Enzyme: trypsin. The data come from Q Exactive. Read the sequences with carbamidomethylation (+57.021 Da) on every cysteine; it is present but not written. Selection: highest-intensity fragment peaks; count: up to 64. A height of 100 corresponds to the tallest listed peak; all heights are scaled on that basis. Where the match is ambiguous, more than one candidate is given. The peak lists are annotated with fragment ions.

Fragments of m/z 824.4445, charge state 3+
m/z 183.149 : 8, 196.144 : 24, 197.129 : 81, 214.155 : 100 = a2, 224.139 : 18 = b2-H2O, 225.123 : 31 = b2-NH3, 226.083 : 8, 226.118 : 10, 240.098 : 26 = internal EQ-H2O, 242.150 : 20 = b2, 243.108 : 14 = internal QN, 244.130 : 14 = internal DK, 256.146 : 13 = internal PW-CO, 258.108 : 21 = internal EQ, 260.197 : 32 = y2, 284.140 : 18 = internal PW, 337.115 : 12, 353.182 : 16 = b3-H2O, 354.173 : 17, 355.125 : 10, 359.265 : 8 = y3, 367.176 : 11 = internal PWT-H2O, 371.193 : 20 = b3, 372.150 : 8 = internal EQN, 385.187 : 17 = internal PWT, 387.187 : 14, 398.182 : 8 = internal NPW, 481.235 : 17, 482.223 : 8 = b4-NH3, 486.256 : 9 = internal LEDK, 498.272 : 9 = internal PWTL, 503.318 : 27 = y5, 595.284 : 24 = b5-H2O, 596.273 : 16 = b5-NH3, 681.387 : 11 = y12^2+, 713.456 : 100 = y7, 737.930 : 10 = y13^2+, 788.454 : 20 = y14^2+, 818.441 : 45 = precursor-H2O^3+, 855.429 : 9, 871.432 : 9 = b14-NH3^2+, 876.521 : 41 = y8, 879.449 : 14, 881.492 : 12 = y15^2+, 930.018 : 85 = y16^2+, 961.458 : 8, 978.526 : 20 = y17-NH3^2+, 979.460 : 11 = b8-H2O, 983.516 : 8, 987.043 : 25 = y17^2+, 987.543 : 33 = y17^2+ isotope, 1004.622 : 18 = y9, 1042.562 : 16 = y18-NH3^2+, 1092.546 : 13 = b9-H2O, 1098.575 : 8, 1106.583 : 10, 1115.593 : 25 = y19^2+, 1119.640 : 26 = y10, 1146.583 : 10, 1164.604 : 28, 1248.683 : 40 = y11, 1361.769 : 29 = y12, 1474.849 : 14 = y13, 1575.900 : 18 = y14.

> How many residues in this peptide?
Number of residues: 21.

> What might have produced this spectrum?
1. QIEQNPWTLLEDKYPIGSVIK (prob. 99%)

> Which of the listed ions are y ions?
y2, y3, y5, y7, y8, y9, y10, y11, y12, y13, y14, y15, y16, y17 and y19.

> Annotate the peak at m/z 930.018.
m/z 930.018 is labelled y16^2+, which refers to the last 16 residues (PWTLLEDKYPIGSVIK), charge 2+.

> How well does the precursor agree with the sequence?
The error is +0.4 ppm, given a calculated m/z of 824.4442.